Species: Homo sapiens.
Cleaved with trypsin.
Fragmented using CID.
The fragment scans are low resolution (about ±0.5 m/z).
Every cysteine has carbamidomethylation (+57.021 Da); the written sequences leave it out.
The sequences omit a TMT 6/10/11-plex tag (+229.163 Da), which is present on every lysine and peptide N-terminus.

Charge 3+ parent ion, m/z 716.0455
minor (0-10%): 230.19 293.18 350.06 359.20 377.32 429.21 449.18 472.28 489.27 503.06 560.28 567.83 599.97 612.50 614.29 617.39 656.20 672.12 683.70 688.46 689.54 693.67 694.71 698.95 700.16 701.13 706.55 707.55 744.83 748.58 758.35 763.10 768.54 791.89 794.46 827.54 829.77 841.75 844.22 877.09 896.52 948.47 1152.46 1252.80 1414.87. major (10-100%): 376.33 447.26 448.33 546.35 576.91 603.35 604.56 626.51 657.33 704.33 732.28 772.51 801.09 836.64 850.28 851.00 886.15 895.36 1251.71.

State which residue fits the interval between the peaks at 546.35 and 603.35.
The observed gap, 57.00, agrees with the residue mass of glycine (G), 57.02.

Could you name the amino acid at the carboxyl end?
Lysine, i.e. K.

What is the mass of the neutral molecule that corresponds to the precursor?
With 1.00728 as the proton mass, (m/z − 1.00728) × 3 = 2145.115 Da.

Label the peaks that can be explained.
376.33 = y(1); 377.32 = y(1) isotope; 429.21 = y(2)-H2O; 447.26 = y(2); 448.33 = y(2) isotope; 472.28 = b(2); 546.35 = y(3); 567.83 = b(9)-H2O 2+; 576.91 = b(9) 2+; 599.97 = y(9) 2+; 603.35 = y(4); 617.39 = b(10)-H2O 2+; 626.51 = b(10) 2+; 657.33 = b(4); 698.95 = b(11)-H2O 2+; 732.28 = y(5); 772.51 = b(12) 2+; 791.89 = b(13)-H2O 2+; 801.09 = b(13) 2+; 850.28 = b(14) 2+; 886.15 = b(15) 2+; 895.36 = y(6); 896.52 = y(6) isotope; 948.47 = b(7); 1152.46 = b(9); 1251.71 = b(10); 1252.80 = b(10) isotope

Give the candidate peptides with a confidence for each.
ELGQGSFGM(ox)VYEGVAK
P(correct): 0.99

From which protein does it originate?
Insulin-like growth factor 1 receptor (IGF1R, P08069), residues 1004 to 1019.

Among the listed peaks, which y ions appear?
y1, y2, y3, y4, y5, y6 and y9.